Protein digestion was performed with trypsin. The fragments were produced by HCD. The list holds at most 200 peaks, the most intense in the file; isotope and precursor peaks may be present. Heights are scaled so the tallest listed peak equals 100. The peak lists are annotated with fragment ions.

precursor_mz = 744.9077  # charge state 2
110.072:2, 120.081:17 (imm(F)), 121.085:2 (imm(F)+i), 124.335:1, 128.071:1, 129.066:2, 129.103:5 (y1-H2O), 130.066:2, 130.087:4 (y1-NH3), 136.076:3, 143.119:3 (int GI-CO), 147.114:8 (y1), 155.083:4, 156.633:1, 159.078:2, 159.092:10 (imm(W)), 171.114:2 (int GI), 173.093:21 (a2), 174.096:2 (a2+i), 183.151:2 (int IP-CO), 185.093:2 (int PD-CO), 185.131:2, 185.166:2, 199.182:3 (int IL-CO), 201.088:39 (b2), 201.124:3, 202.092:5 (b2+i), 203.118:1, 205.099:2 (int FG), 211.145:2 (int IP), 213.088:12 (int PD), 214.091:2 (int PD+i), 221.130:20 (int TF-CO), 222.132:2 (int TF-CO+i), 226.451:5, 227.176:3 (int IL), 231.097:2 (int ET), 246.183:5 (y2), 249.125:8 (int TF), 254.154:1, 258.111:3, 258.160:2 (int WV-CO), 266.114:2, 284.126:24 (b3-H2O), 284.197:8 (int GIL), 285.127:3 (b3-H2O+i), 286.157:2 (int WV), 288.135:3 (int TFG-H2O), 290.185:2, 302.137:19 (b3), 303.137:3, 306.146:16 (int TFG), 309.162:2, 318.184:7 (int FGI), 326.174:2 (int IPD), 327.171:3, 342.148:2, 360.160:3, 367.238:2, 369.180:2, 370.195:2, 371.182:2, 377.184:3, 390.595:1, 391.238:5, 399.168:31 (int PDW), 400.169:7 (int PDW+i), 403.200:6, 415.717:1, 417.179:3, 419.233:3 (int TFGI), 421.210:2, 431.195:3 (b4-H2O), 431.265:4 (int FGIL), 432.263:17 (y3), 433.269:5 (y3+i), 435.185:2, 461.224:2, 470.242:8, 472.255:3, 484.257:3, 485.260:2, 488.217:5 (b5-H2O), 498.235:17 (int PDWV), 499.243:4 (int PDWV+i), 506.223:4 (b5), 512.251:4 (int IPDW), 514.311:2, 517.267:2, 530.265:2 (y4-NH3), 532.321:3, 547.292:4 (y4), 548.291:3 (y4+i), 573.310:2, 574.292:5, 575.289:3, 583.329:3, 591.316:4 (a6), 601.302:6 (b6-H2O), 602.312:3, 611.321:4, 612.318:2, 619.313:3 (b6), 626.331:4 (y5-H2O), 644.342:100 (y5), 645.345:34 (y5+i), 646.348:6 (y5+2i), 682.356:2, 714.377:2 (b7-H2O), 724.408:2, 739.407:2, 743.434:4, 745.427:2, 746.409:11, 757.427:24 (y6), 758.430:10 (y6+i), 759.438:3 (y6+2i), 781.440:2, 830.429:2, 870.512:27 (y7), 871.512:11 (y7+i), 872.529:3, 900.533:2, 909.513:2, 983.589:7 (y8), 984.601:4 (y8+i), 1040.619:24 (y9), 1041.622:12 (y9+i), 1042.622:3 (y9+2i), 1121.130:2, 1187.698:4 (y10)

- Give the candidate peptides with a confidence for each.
  - AETFGILIPDWVK	99%